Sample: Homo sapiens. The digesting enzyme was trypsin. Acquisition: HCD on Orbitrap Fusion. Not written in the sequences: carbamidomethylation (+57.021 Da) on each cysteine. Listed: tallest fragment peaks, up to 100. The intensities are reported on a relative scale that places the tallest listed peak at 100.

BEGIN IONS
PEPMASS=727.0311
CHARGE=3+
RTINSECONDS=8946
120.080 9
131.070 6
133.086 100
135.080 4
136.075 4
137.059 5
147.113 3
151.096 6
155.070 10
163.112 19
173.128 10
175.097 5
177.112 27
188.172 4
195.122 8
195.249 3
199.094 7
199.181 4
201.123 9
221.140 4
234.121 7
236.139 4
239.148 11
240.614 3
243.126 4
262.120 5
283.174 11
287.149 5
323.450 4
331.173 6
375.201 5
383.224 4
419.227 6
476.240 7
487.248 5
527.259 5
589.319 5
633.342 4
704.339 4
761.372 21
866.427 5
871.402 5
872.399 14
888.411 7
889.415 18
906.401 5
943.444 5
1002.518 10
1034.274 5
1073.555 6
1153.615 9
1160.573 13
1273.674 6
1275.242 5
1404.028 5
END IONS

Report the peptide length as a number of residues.
Length: 20 residues.

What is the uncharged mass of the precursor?
The m/z less the proton mass (1.00728), all multiplied by 3, is 2178.071 Da.

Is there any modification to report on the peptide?
Negative.

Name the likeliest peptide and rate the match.
* NFDSLESLISAIQGDIEEAK, 0.99

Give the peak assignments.
120.08 Imm-F, 147.11 y1, 201.12 y2-NH3, 234.12 a2, 262.12 b2, 476.24 y4, 589.32 y5, 704.34 y6, 761.37 y7, 872.40 y8-NH3, 888.41 b8-H2O, 889.42 y8, 1002.52 y9, 1073.56 y10, 1160.57 y11, 1273.67 y12

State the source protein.
Riboflavin kinase (RFK, Q969G6), residues 108 to 127.

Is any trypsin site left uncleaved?
No missed cleavages.

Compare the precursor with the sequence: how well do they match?
Expected m/z 727.0303; deviation +1.0 ppm.